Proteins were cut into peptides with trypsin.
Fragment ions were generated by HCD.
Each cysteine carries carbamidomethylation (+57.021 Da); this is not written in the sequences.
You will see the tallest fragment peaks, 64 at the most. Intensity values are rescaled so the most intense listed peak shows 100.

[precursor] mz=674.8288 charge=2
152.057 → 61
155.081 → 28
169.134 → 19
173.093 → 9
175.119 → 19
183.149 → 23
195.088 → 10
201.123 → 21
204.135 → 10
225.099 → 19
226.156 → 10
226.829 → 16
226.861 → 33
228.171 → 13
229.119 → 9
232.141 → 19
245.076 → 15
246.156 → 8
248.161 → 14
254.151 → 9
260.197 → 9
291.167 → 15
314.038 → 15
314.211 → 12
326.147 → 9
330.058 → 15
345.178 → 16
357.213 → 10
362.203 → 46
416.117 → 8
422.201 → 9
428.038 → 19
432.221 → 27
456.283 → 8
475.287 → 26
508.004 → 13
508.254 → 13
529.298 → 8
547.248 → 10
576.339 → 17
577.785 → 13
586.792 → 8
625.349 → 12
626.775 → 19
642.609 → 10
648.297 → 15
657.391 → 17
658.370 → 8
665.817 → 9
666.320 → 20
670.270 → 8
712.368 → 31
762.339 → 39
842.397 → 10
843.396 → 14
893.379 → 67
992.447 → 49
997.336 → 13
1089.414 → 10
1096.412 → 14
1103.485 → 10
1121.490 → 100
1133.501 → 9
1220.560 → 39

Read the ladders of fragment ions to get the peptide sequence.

Precursor m/z 674.8288, charge 2+, neutral mass 1347.643 Da.

y ladder (C-terminus first), start = water + proton (19.018):
y1 175.119: +156.101 = R
y2 232.141: +57.022 = G
y4 432.221: +200.080 = a gap that could be A + E
y5 547.248: +115.027 = D
y6 648.297: +101.049 = T
y7 762.339: +114.042 = N
y8 893.379: +131.040 = M
y9 992.447: +99.068 = V
y10 1121.490: +129.043 = E
y11 1220.560: +99.070 = V
Interval from the last y ion to the full peptide (MH+): 128.09 = K

b series | from N-terminus | start H+ (1.007):
b2 228.171: +227.164 = a gap that could be K + V
b3 357.213: +129.042 = E
b4 456.283: +99.070 = V

These steps get as far as KVEVMNTD[200.080 Da]GR, leaving the gaps open.

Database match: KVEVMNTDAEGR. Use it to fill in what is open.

200.080 = AE (calculated 200.080)
The peptide's calculated mass is 1347.645 Da.

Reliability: 99%
Fragment assignments: y1 175.119; b2 228.171; y2 232.141; b3 357.213; y4 432.221; b4 456.283; y5 547.248; y6 648.297; parent-NH3 2+ 666.320; y7 762.339; y8 893.379; y9 992.447; y10-H2O 1103.485; y10 1121.490; y11 1220.560